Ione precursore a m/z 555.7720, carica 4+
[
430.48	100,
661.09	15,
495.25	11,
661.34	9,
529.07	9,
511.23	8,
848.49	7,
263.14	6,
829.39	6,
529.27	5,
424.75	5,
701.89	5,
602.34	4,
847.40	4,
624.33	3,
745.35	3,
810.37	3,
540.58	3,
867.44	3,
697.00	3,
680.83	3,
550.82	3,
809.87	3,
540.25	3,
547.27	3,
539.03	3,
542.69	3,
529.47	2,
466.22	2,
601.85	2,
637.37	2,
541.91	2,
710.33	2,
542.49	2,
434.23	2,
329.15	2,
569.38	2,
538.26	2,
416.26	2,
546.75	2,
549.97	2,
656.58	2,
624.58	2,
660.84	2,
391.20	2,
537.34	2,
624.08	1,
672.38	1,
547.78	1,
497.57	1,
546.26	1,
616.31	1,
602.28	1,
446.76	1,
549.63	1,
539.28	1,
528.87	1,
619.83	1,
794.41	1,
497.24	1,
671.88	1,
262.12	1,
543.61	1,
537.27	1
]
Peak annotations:
416.26,y3
602.34,y4
616.31,b11++
680.83,b12++
745.35,b13++
497.24,b13+++
809.87,b14++
540.25,b14+++
602.28,b15+++
697.00,b17+++
497.57,b13+++ 13C
540.58,b14+++ 13C
810.37,b14++ 13C
What it could be:
1. KAQADKEQQGFEEEWRQL 0.90
PTMs: none; Theoretical neutral mass: 2219.0607 Da; Mass error: -0.8 ppm; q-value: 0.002; Protein match: Outer dynein arm protein 1 (ODA1, A8JF70); Taxon: Chlamydomonas reinhardtii

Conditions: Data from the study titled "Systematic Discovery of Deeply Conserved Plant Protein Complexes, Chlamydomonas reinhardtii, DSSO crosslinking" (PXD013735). The sample was obtained from Chlamydomonas reinhardtii. Sample details: run type: fraction series; strain: UTEX 90; material: whole-cell native extract; treatment: DSSO crosslinking (0.5 mM, 1 hour); extract: size exclusion chromatography fraction of native extract; fraction: SEC fraction 13. Digested with chymotrypsin. Precursors were fragmented using CID; instrument: Orbitrap Fusion Lumos.